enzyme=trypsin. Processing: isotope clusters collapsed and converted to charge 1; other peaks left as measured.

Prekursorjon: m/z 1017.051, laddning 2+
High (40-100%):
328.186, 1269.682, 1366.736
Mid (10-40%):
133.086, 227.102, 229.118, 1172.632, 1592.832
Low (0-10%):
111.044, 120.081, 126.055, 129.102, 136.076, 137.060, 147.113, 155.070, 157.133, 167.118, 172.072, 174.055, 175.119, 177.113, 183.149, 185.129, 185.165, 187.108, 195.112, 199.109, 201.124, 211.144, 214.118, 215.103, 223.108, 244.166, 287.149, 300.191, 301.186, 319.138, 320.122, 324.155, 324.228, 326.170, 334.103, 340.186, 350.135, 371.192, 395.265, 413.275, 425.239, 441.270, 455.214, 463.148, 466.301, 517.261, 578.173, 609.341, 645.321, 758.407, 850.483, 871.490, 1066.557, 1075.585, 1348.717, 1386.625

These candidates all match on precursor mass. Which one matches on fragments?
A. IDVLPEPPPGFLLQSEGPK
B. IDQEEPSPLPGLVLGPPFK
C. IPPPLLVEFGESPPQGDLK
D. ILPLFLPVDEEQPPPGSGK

A, peptide IDVLPEPPPGFLLQSEGPK. Counting the matched b and y ions gives 15 for A, 2 for B, 2 for C and 2 for D.

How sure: 99%
Ions assigned: 1366.736: y13; 1269.682: y12; 328.186: b3; 1172.632: y11; 229.118: b2; 1592.832: y15; 227.102: int. PE; 301.186: y3; 211.144: int. LP; 758.407: y7; 183.149: int. LP-CO; 1075.585: y10; 129.102: y1-H2O; 300.191: a3; 120.081: F immonium; 199.109: int. PE-CO; 324.155: int. PEP; 195.112: int. PP; 1348.717: y13-H2O; 441.270: b4; 340.186: int. LPE; 645.321: y6; 517.261: y5; 147.113: y1; 413.275: a4; 215.103: int. DV; 871.490: y8; 425.239: int. DVLP; 609.341: int. PPPGFL; 187.108: int. DV-CO; 201.124: a2; 244.166: y2; 167.118: int. PP-CO